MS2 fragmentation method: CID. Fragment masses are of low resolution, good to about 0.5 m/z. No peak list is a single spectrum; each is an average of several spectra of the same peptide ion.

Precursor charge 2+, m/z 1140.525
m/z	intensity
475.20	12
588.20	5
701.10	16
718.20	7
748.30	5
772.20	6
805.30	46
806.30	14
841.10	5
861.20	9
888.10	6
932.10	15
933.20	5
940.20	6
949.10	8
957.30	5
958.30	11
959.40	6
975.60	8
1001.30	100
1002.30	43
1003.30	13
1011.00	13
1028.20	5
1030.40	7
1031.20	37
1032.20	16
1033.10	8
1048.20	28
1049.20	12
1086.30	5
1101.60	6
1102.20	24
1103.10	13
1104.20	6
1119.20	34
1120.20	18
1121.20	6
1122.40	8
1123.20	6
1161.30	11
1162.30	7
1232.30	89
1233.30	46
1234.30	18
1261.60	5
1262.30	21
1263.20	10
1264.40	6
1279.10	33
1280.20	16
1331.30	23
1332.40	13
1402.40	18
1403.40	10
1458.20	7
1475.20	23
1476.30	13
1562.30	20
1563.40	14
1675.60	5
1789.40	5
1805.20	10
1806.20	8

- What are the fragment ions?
  y4 = 475.20, y5 = 588.20, y6 = 748.30, y7 = 805.30, y9 = 1001.30, y10 = 1161.30, y11 = 1232.30, y12 = 1331.30, y13 = 1402.40, y14 = 1562.30, y15 = 1675.60, y16 = 1789.40, y18++ = 1011.00, b6 = 718.20, b8 = 949.10, b9 = 1048.20, b10 = 1119.20, b11 = 1279.10, b13 = 1475.20, b6-NH3 = 701.10, b7-NH3 = 861.20, b8-NH3 = 932.10, b9-NH3 = 1031.20, b10-NH3 = 1102.20, b11-NH3 = 1262.30, b13-NH3 = 1458.20, y7 iso1 = 806.30, b8-NH3 iso1 = 933.20, y9 iso1 = 1002.30, b9-NH3 iso1 = 1032.20, b9 iso1 = 1049.20, b10-NH3 iso1 = 1103.10, b10 iso1 = 1120.20, y10 iso1 = 1162.30, y11 iso1 = 1233.30, b11-NH3 iso1 = 1263.20, b11 iso1 = 1280.20, y12 iso1 = 1332.40, y13 iso1 = 1403.40, b13 iso1 = 1476.30, y14 iso1 = 1563.40

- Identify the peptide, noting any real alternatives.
  C[Carbamidomethyl]VAC[Carbamidomethyl]NLC[Carbamidomethyl]AVAC[Carbamidomethyl]PVGC[Carbamidomethyl]ISLQK
Confidence in the match: 99%